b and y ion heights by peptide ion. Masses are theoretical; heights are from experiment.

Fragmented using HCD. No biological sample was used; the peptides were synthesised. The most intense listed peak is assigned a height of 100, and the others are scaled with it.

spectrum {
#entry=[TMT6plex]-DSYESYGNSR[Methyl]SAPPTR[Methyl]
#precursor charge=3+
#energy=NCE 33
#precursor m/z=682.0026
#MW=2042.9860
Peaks
1. 189.135 [100] <y1>
2. 242.648 [7] <y4^2>
3. 345.197 [36] <b1>
4. 387.235 [6] <y3>
5. 432.229 [14] <b2>
6. 450.257 [10] <y8^2>
7. 484.288 [51] <y4>
8. 535.789 [7] <y10^2>
9. 555.325 [23] <y5>
10. 595.292 [13] <b3>
11. 617.320 [7] <y11^2>
12. 642.357 [60] <y6>
13. 660.836 [54] <y12^2>
14. 701.825 [24] <b10^2>
15. 724.335 [41] <b4>
16. 725.358 [25] <y13^2>
17. 745.341 [14] <b11^2>
18. 780.860 [71] <b12^2>
19. 806.889 [14] <y14^2>
20. 811.367 [27] <b5>
21. 829.386 [8] <b13^2>
22. 850.405 [52] <y15^2>
23. 928.437 [72] <b15^2>
24. 974.430 [12] <b6>
25. 1031.452 [10] <b7>
26. 1145.495 [8] <b8>
}

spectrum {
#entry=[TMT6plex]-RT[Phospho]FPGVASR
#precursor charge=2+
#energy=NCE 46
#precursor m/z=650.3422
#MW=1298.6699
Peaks
1. 175.119 [100] <y1>
2. 262.151 [13] <y2>
3. 293.669 [2] <y6^2>
4. 333.188 [11] <y3>
5. 386.271 [23] <b1>
6. 432.257 [5] <y4>
7. 434.718 [3] <b5^2>
8. 484.252 [3] <b6^2>
9. 489.278 [8] <y5>
10. 586.331 [50] <y6>
11. 733.399 [35] <y7>
}

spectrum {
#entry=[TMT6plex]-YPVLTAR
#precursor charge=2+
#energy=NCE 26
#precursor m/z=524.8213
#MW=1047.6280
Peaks
1. 175.119 [38] <y1>
2. 393.234 [82] <b1>
3. 589.355 [12] <b3>
4. 656.409 [100] <y6>
5. 702.439 [24] <b4>
6. 803.486 [21] <b5>
7. 874.524 [26] <b6>
}

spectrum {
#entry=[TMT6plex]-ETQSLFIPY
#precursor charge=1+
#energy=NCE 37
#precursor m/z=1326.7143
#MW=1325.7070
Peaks
1. 279.134 [4] <y2>
2. 359.213 [21] <b1>
3. 460.260 [17] <b2>
4. 588.319 [37] <b3>
5. 675.351 [100] <b4>
6. 788.435 [93] <b5>
7. 935.504 [59] <b6>
8. 1048.588 [5] <b7>
}

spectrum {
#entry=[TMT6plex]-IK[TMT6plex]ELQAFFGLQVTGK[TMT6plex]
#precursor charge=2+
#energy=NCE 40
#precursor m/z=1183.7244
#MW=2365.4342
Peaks
1. 343.254 [23] <b1>
2. 376.276 [100] <y1>
3. 433.297 [30] <y2>
4. 534.345 [26] <y3>
5. 644.905 [13] <b7^2>
6. 700.512 [26] <b2>
7. 746.950 [23] <b9^2>
8. 761.472 [10] <y5>
9. 829.555 [52] <b3>
10. 867.521 [9] <b11^2>
11. 931.577 [18] <y7>
12. 942.639 [17] <b4>
13. 1070.697 [42] <b5>
14. 1078.646 [13] <y8>
15. 1141.734 [23] <b6>
16. 1435.871 [13] <b8>
17. 1492.893 [10] <b9>
}

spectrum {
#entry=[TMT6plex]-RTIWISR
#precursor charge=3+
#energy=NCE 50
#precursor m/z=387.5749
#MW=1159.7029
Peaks
1. 175.119 [100] <y1>
2. 193.639 [25] <b1^2>
3. 244.163 [14] <b2^2>
4. 262.151 [41] <y2>
5. 300.705 [2] <b3^2>
6. 375.235 [28] <y3>
7. 386.271 [6] <b1>
8. 487.319 [9] <b2>
9. 561.314 [13] <y4>
10. 600.403 [2] <b3>
11. 674.398 [2] <y5>
12. 775.446 [2] <y6>
}

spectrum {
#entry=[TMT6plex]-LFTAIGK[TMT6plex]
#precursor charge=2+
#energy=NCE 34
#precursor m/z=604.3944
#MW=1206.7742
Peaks
1. 343.254 [100] <b1>
2. 376.276 [13] <y1>
3. 433.297 [80] <y2>
4. 490.323 [52] <b2>
5. 546.381 [46] <y3>
6. 591.370 [44] <b3>
7. 617.418 [45] <y4>
8. 662.407 [41] <b4>
9. 718.466 [50] <y5>
10. 775.492 [37] <b5>
11. 832.513 [8] <b6>
12. 865.534 [76] <y6>
}